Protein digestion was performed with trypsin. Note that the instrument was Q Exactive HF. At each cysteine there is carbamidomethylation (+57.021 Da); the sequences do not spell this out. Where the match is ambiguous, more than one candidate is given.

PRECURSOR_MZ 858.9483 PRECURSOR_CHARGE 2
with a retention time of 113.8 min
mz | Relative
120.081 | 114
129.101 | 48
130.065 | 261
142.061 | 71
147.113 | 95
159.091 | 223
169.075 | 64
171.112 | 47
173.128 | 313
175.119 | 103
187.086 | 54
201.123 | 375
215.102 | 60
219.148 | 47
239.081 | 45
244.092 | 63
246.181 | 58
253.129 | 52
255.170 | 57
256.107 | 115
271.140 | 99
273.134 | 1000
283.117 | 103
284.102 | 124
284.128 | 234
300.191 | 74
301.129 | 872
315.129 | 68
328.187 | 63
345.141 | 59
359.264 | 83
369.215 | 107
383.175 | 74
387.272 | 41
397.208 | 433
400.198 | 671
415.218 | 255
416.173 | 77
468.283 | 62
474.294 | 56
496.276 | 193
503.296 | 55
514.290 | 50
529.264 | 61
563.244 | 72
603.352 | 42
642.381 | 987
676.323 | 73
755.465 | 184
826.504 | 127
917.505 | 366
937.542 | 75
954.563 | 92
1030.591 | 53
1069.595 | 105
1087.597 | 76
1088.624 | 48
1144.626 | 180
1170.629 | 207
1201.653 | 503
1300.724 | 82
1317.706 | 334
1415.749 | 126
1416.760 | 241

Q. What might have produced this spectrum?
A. NWVFTDQALPADLVK
Probability correct: 0.99

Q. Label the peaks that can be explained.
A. 273.134 (a2), 642.381 (y6), 301.129 (b2), 400.198 (b3), 397.208 (LPAD internal), 1317.706 (y12), 1416.760 (y13), 159.091 (immonium W), 1170.629 (y11), 496.276 (PADLV internal), 755.465 (y7), 826.504 (y8), 284.102 (b2-NH3), 120.081 (immonium F), 1069.595 (y10), 283.117 (b2-H2O), 147.113 (y1), 954.563 (y9), 359.264 (y3), 937.542 (y9-NH3), 383.175 (b3-NH3), 315.129 (DQA internal), 328.187 (DLV internal), 244.092 (DQ internal), 345.141 (TDQ internal), 246.181 (y2), 474.294 (y4), 129.101 (y1-H2O)
Probably co-isolated: SLVDVGGGIGGSLSEIVR (2+, m/z 857.97): 175.119 (y1), 201.123 (b2), 300.191 (b3), 387.272 (y3), 415.218 (b4), 514.290 (b5), 917.505 (y9), 1030.591 (y10), 1144.626 (y12), 1201.653 (y13), 1300.724 (y14), 1415.749 (y15)